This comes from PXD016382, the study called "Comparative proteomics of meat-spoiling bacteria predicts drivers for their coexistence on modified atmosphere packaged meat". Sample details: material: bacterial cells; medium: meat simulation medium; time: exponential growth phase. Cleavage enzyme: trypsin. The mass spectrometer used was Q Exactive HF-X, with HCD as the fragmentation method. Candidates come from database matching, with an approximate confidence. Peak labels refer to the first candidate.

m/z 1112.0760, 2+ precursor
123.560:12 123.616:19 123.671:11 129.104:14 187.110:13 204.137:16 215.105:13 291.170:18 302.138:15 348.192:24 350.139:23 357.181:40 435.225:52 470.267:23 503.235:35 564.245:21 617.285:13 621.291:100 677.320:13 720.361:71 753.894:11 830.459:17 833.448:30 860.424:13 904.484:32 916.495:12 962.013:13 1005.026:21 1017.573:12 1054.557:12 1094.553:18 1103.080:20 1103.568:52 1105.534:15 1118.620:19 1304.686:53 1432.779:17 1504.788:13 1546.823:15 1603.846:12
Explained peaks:
- y2 +GK, 204.137
- y3 +S, 291.170
- y4 +G, 348.192
- y5 +S, 435.225
- y7 +GE, 621.291
- y8 +V, 720.361
- y9 +I, 833.448
- y10 +A, 904.484
- y11 +L, 1017.573
- y12 +T, 1118.620
- y14 +GE, 1304.686
- y15 +K, 1432.779
- y16 +N, 1546.823
- y17^2+ +L, 830.459
- y20^2+ +SFD, 1005.026
- y21^2+ +V, 1054.557
- b2 +DV, 215.105
- b3 +S, 302.138
- b6 +FDL, 677.320
- b10, 1105.534
- y1-H2O, 129.104
- a2, 187.110
- precursor-NH3^2+, 1103.568
- SFD internal, 350.139
ID: DVSFDLNKGETLAIVGESGSGK, secure
Molecular formula: C95H155N25O36
Calculated monoisotopic mass: 2222.1067 Da
Share of listed intensity explained: 70%
Cleavages seen: 17 of 21
Neutral mass: 2222.137 Da
Stretches of unproven order: F4-D5, G9-E10, G16-E17, G21-K22